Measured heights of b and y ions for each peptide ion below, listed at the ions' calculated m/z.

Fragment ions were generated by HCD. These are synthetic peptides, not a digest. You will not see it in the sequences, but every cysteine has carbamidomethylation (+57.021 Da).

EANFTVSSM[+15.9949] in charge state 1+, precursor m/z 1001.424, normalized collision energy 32
m/z = 166.05 rel_int = 714 label = y1
m/z = 201.09 rel_int = 130 label = b2
m/z = 253.09 rel_int = 999 label = y2
m/z = 315.13 rel_int = 960 label = b3
m/z = 340.12 rel_int = 856 label = y3
m/z = 439.19 rel_int = 337 label = y4
m/z = 462.20 rel_int = 441 label = b4
m/z = 540.23 rel_int = 182 label = y5
m/z = 563.25 rel_int = 441 label = b5
m/z = 662.31 rel_int = 208 label = b6
m/z = 687.30 rel_int = 52 label = y6
m/z = 749.35 rel_int = 65 label = b7

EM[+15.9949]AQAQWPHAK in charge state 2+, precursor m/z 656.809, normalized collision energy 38
m/z = 147.11 rel_int = 130 label = y1
m/z = 218.15 rel_int = 200 label = y2
m/z = 277.09 rel_int = 200 label = b2
m/z = 348.12 rel_int = 40 label = b3
m/z = 355.21 rel_int = 370 label = y3
m/z = 452.26 rel_int = 999 label = y4
m/z = 592.29 rel_int = 30 label = y10²⁺
m/z = 638.34 rel_int = 170 label = y5
m/z = 766.40 rel_int = 40 label = y6
m/z = 837.44 rel_int = 260 label = y7
m/z = 965.50 rel_int = 20 label = y8
m/z = 1036.53 rel_int = 140 label = y9

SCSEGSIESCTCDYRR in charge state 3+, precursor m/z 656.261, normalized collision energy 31
m/z = 175.12 rel_int = 100 label = y1
m/z = 247.65 rel_int = 20 label = y3²⁺
m/z = 248.07 rel_int = 240 label = b2
m/z = 335.10 rel_int = 30 label = b3
m/z = 494.28 rel_int = 100 label = y3
m/z = 515.71 rel_int = 20 label = y7²⁺
m/z = 559.23 rel_int = 130 label = y8²⁺
m/z = 623.75 rel_int = 120 label = y9²⁺
m/z = 680.29 rel_int = 100 label = y10²⁺
m/z = 723.81 rel_int = 160 label = y11²⁺
m/z = 752.32 rel_int = 569 label = y12²⁺
m/z = 816.84 rel_int = 250 label = y13²⁺
m/z = 860.36 rel_int = 999 label = y14²⁺
m/z = 940.37 rel_int = 10 label = y15²⁺

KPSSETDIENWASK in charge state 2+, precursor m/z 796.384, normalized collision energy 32
m/z = 147.11 rel_int = 371 label = y1
m/z = 226.15 rel_int = 599 label = b2
m/z = 234.14 rel_int = 999 label = y2
m/z = 305.18 rel_int = 571 label = y3
m/z = 313.19 rel_int = 57 label = b3
m/z = 373.17 rel_int = 29 label = b7²⁺
m/z = 400.22 rel_int = 57 label = b4
m/z = 491.26 rel_int = 285 label = y4
m/z = 529.26 rel_int = 143 label = b5
m/z = 551.26 rel_int = 57 label = b10²⁺
m/z = 605.30 rel_int = 342 label = y5
m/z = 630.31 rel_int = 114 label = b6
m/z = 644.30 rel_int = 86 label = b11²⁺
m/z = 723.33 rel_int = 86 label = b13²⁺
m/z = 732.34 rel_int = 400 label = y13²⁺
m/z = 734.35 rel_int = 285 label = y6
m/z = 745.34 rel_int = 257 label = b7
m/z = 847.43 rel_int = 257 label = y7
m/z = 858.42 rel_int = 200 label = b8
m/z = 962.46 rel_int = 171 label = y8
m/z = 987.46 rel_int = 228 label = b9
m/z = 1063.51 rel_int = 257 label = y9
m/z = 1101.51 rel_int = 485 label = b10
m/z = 1192.55 rel_int = 86 label = y10
m/z = 1279.58 rel_int = 200 label = y11
m/z = 1287.59 rel_int = 114 label = b11
m/z = 1358.62 rel_int = 171 label = b12
m/z = 1366.61 rel_int = 371 label = y12
m/z = 1445.65 rel_int = 86 label = b13
m/z = 1463.66 rel_int = 400 label = y13

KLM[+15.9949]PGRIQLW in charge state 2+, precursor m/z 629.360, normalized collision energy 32
m/z = 205.10 rel_int = 110 label = y1
m/z = 242.19 rel_int = 80 label = b2
m/z = 318.18 rel_int = 80 label = y2
m/z = 389.22 rel_int = 120 label = b3
m/z = 435.25 rel_int = 30 label = y7²⁺
m/z = 470.77 rel_int = 140 label = b8²⁺
m/z = 508.77 rel_int = 40 label = y8²⁺
m/z = 527.32 rel_int = 120 label = b9²⁺
m/z = 565.31 rel_int = 10 label = y9²⁺
m/z = 772.45 rel_int = 40 label = y6
m/z = 869.50 rel_int = 999 label = y7
m/z = 940.54 rel_int = 50 label = b8
m/z = 1016.53 rel_int = 290 label = y8
m/z = 1053.62 rel_int = 20 label = b9
m/z = 1129.62 rel_int = 130 label = y9

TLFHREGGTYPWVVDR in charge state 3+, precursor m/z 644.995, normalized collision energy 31
m/z = 175.12 rel_int = 260 label = y1
m/z = 215.14 rel_int = 200 label = b2
m/z = 290.15 rel_int = 20 label = y2
m/z = 386.21 rel_int = 470 label = y6²⁺
m/z = 389.21 rel_int = 110 label = y3
m/z = 449.73 rel_int = 20 label = b8²⁺
m/z = 467.74 rel_int = 20 label = y7²⁺
m/z = 488.28 rel_int = 350 label = y4
m/z = 499.27 rel_int = 20 label = b4
m/z = 500.25 rel_int = 200 label = b9²⁺
m/z = 581.79 rel_int = 120 label = b10²⁺
m/z = 630.31 rel_int = 30 label = b11²⁺
m/z = 674.36 rel_int = 370 label = y5
m/z = 717.86 rel_int = 50 label = y12²⁺
m/z = 771.41 rel_int = 919 label = y6
m/z = 786.39 rel_int = 330 label = y13²⁺
m/z = 859.92 rel_int = 999 label = y14²⁺
m/z = 898.45 rel_int = 30 label = b8
m/z = 916.47 rel_int = 110 label = y15²⁺
m/z = 934.48 rel_int = 30 label = y7
m/z = 999.50 rel_int = 110 label = b9
m/z = 1162.56 rel_int = 180 label = b10

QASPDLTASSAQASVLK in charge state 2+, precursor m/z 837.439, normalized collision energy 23
m/z = 147.11 rel_int = 90 label = y1
m/z = 200.10 rel_int = 500 label = b2
m/z = 260.20 rel_int = 130 label = y2
m/z = 287.14 rel_int = 420 label = b3
m/z = 359.27 rel_int = 50 label = y3
m/z = 446.30 rel_int = 110 label = y4
m/z = 499.21 rel_int = 30 label = b5
m/z = 517.33 rel_int = 80 label = y5
m/z = 612.30 rel_int = 130 label = b6
m/z = 645.39 rel_int = 90 label = y6
m/z = 694.38 rel_int = 929 label = y14²⁺
m/z = 713.35 rel_int = 100 label = b7
m/z = 716.43 rel_int = 120 label = y7
m/z = 737.89 rel_int = 709 label = y15²⁺
m/z = 773.41 rel_int = 20 label = y16²⁺
m/z = 784.38 rel_int = 80 label = b8
m/z = 803.46 rel_int = 220 label = y8
m/z = 871.42 rel_int = 20 label = b9
m/z = 890.49 rel_int = 539 label = y9
m/z = 961.53 rel_int = 649 label = y10
m/z = 1062.58 rel_int = 819 label = y11
m/z = 1175.66 rel_int = 200 label = y12
m/z = 1228.58 rel_int = 30 label = b13
m/z = 1290.69 rel_int = 60 label = y13
m/z = 1387.74 rel_int = 999 label = y14
m/z = 1474.77 rel_int = 240 label = y15

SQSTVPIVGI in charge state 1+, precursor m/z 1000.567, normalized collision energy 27
m/z = 216.10 rel_int = 60 label = b2
m/z = 288.19 rel_int = 120 label = y3
m/z = 303.13 rel_int = 20 label = b3
m/z = 404.18 rel_int = 40 label = b4
m/z = 498.33 rel_int = 999 label = y5
m/z = 503.25 rel_int = 100 label = b5
m/z = 597.40 rel_int = 40 label = y6
m/z = 713.38 rel_int = 50 label = b7
m/z = 812.45 rel_int = 50 label = b8
m/z = 869.47 rel_int = 10 label = b9

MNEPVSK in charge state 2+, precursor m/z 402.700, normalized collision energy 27
m/z = 147.11 rel_int = 190 label = y1
m/z = 234.14 rel_int = 410 label = y2
m/z = 246.09 rel_int = 270 label = b2
m/z = 333.21 rel_int = 80 label = y3
m/z = 375.13 rel_int = 80 label = b3
m/z = 430.27 rel_int = 839 label = y4
m/z = 559.31 rel_int = 280 label = y5
m/z = 673.35 rel_int = 999 label = y6

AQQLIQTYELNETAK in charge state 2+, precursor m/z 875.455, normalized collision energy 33
m/z = 147.11 rel_int = 50 label = y1
m/z = 200.10 rel_int = 599 label = b2
m/z = 218.15 rel_int = 60 label = y2
m/z = 319.20 rel_int = 150 label = y3
m/z = 328.16 rel_int = 999 label = b3
m/z = 441.25 rel_int = 659 label = b4
m/z = 448.24 rel_int = 100 label = y4
m/z = 554.33 rel_int = 140 label = b5
m/z = 562.28 rel_int = 250 label = y5
m/z = 675.37 rel_int = 230 label = y6
m/z = 682.39 rel_int = 20 label = b6
m/z = 775.91 rel_int = 10 label = y13²⁺
m/z = 783.44 rel_int = 20 label = b7
m/z = 804.41 rel_int = 230 label = y7
m/z = 967.47 rel_int = 350 label = y8
m/z = 1068.52 rel_int = 509 label = y9
m/z = 1075.54 rel_int = 10 label = b9
m/z = 1196.58 rel_int = 679 label = y10
m/z = 1309.66 rel_int = 549 label = y11
m/z = 1422.75 rel_int = 210 label = y12
m/z = 1550.81 rel_int = 90 label = y13

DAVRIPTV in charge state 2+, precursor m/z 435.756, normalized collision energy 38
m/z = 118.09 rel_int = 210 label = y1
m/z = 187.07 rel_int = 180 label = b2
m/z = 219.13 rel_int = 80 label = y2
m/z = 221.62 rel_int = 80 label = b4²⁺
m/z = 286.14 rel_int = 60 label = b3
m/z = 316.19 rel_int = 160 label = y3
m/z = 429.27 rel_int = 20 label = y4
m/z = 442.24 rel_int = 999 label = b4
m/z = 555.32 rel_int = 400 label = b5
m/z = 585.37 rel_int = 230 label = y5
m/z = 684.44 rel_int = 290 label = y6
m/z = 753.43 rel_int = 70 label = b7
m/z = 755.48 rel_int = 10 label = y7

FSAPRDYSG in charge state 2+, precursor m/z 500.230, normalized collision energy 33
m/z = 163.07 rel_int = 120 label = y2
m/z = 235.11 rel_int = 200 label = b2
m/z = 347.66 rel_int = 50 label = y6²⁺
m/z = 383.18 rel_int = 10 label = y7²⁺
m/z = 559.30 rel_int = 10 label = b5
m/z = 597.26 rel_int = 50 label = y5
m/z = 674.33 rel_int = 100 label = b6
m/z = 694.32 rel_int = 999 label = y6
m/z = 765.35 rel_int = 819 label = y7
m/z = 837.39 rel_int = 90 label = b7
m/z = 852.38 rel_int = 959 label = y8
m/z = 924.42 rel_int = 10 label = b8

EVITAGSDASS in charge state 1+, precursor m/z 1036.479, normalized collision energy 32
m/z = 229.12 rel_int = 999 label = b2
m/z = 342.20 rel_int = 460 label = b3
m/z = 443.25 rel_int = 410 label = b4
m/z = 514.29 rel_int = 250 label = b5
m/z = 594.24 rel_int = 200 label = y7
m/z = 695.28 rel_int = 170 label = y8
m/z = 773.37 rel_int = 140 label = b8

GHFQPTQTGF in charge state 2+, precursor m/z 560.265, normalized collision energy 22
m/z = 166.09 rel_int = 699 label = y1
m/z = 195.09 rel_int = 140 label = b2
m/z = 223.11 rel_int = 719 label = y2
m/z = 324.16 rel_int = 739 label = y3
m/z = 334.66 rel_int = 30 label = b6²⁺
m/z = 342.16 rel_int = 110 label = b3
m/z = 398.69 rel_int = 80 label = b7²⁺
m/z = 449.21 rel_int = 410 label = b8²⁺
m/z = 452.21 rel_int = 140 label = y4
m/z = 470.21 rel_int = 939 label = b4
m/z = 477.73 rel_int = 300 label = b9²⁺
m/z = 553.26 rel_int = 40 label = y5
m/z = 567.27 rel_int = 50 label = b5
m/z = 650.31 rel_int = 809 label = y6
m/z = 668.32 rel_int = 240 label = b6
m/z = 778.37 rel_int = 130 label = y7
m/z = 796.37 rel_int = 999 label = b7
m/z = 897.42 rel_int = 629 label = b8
m/z = 954.44 rel_int = 599 label = b9